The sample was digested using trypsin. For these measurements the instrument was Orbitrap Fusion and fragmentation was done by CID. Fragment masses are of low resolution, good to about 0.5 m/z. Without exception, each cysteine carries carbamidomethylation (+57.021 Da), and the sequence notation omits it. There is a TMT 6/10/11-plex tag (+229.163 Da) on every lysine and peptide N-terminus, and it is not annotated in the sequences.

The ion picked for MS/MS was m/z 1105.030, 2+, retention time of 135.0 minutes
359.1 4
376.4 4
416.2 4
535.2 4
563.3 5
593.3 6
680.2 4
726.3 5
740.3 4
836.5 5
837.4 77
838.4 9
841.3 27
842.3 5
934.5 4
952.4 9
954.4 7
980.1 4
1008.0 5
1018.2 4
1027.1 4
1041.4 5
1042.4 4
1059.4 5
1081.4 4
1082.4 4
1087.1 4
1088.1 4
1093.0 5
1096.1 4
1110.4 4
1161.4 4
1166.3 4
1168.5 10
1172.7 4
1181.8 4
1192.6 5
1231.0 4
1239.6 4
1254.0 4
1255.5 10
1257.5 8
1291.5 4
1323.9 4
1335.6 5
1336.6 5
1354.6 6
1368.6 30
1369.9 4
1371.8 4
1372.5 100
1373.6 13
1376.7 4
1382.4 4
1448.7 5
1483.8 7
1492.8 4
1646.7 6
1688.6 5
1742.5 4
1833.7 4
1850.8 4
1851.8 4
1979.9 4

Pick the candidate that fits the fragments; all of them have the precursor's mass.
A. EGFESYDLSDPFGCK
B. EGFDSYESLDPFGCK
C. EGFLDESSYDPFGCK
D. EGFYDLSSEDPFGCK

It's D: EGFYDLSSEDPFGCK. Looking at matched b and y ions, we get 13 for A, 13 for B, 14 for C and 22 for D.

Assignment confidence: 0.99
Assignments: 376.4 = y1+; 416.2 = b2+; 535.2 = a3+; 563.3 = b3+; 593.3 = y3+; 726.3 = b4+; 740.3 = y4+; 837.4 = y5+; 838.4 = y5+ 13C; 841.3 = b5+; 842.3 = b5+ 13C; 934.5 = y6-H2O+; 952.4 = y6+; 954.4 = b6+; 1041.4 = b7+; 1042.4 = b7+ 13C; 1081.4 = y7+; 1082.4 = y7+ 13C; 1096.1 = prec-H2O++; 1110.4 = b8-H2O+; 1168.5 = y8+; 1239.6 = b9-H2O+; 1255.5 = y9+; 1257.5 = b9+; 1354.6 = b10-H2O+; 1368.6 = y10+; 1372.5 = b10+; 1373.6 = b10+ 13C; 1483.8 = y11+; 1646.7 = y12+; 1850.8 = y14+; 1851.8 = y14+ 13C